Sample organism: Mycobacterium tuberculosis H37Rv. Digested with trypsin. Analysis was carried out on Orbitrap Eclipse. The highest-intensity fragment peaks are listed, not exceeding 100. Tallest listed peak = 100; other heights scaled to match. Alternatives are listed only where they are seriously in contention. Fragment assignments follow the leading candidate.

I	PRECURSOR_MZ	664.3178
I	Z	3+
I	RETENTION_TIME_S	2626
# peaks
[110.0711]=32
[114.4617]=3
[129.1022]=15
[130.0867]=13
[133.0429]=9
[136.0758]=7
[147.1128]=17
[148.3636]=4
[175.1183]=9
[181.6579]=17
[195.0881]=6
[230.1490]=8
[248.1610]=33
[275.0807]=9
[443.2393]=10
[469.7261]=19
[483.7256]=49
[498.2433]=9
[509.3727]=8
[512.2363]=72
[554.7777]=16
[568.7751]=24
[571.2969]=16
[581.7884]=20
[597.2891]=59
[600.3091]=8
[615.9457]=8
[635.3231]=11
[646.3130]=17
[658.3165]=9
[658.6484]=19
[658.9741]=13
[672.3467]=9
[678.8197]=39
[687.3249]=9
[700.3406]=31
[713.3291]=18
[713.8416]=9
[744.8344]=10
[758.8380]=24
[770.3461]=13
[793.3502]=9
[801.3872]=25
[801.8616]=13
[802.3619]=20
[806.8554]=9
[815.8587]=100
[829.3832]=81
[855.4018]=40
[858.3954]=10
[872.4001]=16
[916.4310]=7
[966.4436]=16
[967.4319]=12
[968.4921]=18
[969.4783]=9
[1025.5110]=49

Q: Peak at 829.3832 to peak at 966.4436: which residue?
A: The spacing of 137.0604 matches histidine (H), whose residue mass is 137.0589.

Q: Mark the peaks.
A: imm. H at 110.07 | y1-H2O at 129.10 | y1-NH3 at 130.09 | imm. C(cam) at 133.04 | imm. Y at 136.08 | y1 at 147.11 | internal-HG at 195.09 | y2-H2O at 230.15 | y2 at 248.16 | internal-C[Carbamidomethyl]N at 275.08 | b4 at 443.24 | b8++ at 483.73 | b9++ at 512.24 | b10++ at 568.78 | b5 at 571.30 | y10++ at 581.79 | b11++ at 597.29 | y5 at 635.32 | y11++ at 646.31 | p-H2O+++ at 658.32 | p-NH3+++ at 658.65 | a6 at 672.35 | b12++ at 678.82 | b6 at 700.34 | b13++ at 758.84 | a7 at 801.39 | y14-NH3++ at 801.86 | y14-NH3++ 13C at 802.36 | b14-H2O++ at 806.86 | b14++ at 815.86 | b7 at 829.38 | y7 at 855.40 | b15++ at 872.40 | b8 at 966.44 | y8 at 968.49 | y9 at 1025.51

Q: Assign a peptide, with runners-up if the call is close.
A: RSQAQEEHGLGYC[Carbamidomethyl]NITK, probability 0.99

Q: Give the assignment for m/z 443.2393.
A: The ion observed at m/z 443.2393 is b4. It represents the first 4 residues (RSQA), charge 1+.